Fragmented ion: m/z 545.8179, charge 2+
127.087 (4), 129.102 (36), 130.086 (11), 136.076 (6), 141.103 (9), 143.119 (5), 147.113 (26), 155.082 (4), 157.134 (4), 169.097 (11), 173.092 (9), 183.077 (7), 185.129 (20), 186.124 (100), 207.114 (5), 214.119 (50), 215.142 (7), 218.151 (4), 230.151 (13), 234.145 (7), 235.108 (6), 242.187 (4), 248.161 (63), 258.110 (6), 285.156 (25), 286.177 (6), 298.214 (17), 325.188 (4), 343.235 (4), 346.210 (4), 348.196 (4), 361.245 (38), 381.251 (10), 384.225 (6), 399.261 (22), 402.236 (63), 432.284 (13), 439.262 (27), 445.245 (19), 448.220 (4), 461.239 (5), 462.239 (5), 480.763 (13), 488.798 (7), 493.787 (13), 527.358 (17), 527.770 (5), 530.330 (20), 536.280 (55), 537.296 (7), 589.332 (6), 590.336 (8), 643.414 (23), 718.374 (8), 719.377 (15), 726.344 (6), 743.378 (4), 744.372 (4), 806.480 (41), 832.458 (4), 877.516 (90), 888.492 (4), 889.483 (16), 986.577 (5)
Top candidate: NVAYLKPASK (very strong)
Elemental formula: C50H83N13O14
Calculated monoisotopic mass: 1089.6182 Da
Intensity explained: 54%
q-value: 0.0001
Source protein: Small ribosomal subunit protein uS8 (rps8, Q6LXD8)
Position in protein: 23-32
Organism: Methanococcus maripaludis
Order not shown by the fragments: P7-A8
Peaks accounted for: {"y1": 147.113, "y2": 234.145, "y4": 402.236, "y5": 530.330, "y6": 643.414, "y7": 806.480, "y8": 877.516, "y8^2+": 439.262, "y9^2+": 488.798, "b2": 214.119, "b3": 285.156, "b4": 448.220, "y1-H2O": 129.102, "y1-NH3": 130.086, "y4-H2O": 384.225, "a2": 186.124, "int. PA-CO": 141.103, "int. PA": 169.097, "int. AY-CO": 207.114, "int. AY": 235.108, "int. LK": 242.187, "imm(Y)": 136.076}

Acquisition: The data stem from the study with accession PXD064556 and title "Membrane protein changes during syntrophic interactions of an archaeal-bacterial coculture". Species listed for the study: Nitratidesulfovibrio vulgaris str. Hildenborough and Methanococcus maripaludis S2. Sample details: treatment: monoculture; material: whole cells; medium: CCMA medium, anaerobic, 37 °C; time: stationary phase. Digested with trypsin. Instrument: Orbitrap Exploris 480, HCD.